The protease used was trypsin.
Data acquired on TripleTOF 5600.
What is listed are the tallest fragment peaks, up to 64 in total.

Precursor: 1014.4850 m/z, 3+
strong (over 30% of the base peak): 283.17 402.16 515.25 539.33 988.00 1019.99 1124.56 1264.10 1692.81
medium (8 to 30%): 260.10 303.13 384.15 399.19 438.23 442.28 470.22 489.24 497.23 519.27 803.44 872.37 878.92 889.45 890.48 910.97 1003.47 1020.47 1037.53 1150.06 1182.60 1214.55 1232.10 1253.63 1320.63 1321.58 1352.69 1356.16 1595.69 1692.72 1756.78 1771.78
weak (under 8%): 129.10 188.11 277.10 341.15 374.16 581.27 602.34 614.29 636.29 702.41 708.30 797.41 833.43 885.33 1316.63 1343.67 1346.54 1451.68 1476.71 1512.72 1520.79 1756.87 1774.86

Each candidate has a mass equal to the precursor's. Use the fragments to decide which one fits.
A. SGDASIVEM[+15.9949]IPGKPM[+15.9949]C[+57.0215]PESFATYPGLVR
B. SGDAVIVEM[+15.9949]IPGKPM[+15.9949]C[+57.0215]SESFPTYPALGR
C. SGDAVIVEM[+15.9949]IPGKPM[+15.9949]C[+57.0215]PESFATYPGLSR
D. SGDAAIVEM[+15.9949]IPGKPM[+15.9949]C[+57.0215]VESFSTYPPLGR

Answer D: SGDAAIVEM[+15.9949]IPGKPM[+15.9949]C[+57.0215]VESFSTYPPLGR. Matched b and y ions stand at 1 for A, 1 for B, 2 for C and 21 for D.

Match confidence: 0.99
Peaks accounted for: y4 = 442.28, y5 +P = 539.33, y7 +TY = 803.44, y8 +S = 890.48, y9 +F = 1037.53, y9^2 = 519.27, y10 +S = 1124.56, y11 +E = 1253.63, y12 +V = 1352.69, y13 +C[+57.0215] = 1512.72, y15 +PM[+15.9949] = 1756.78, y15^2 = 878.92, y18^2 +PGK = 1019.99, y20^2 +M[+15.9949]I = 1150.06, y21^2 +E = 1214.55, y22^2 +V = 1264.10, y23^2 +I = 1320.63, y24^2 +A = 1356.16, b5 = 402.16, b6 +I = 515.25, b10 = 1003.47, y15-64 = 1692.81, y18-64^2 = 988.00, y22-64^2 = 1232.10, b5-18 = 384.15, b6-18 = 497.23, b9-18 = 872.37, b17-17 = 1771.78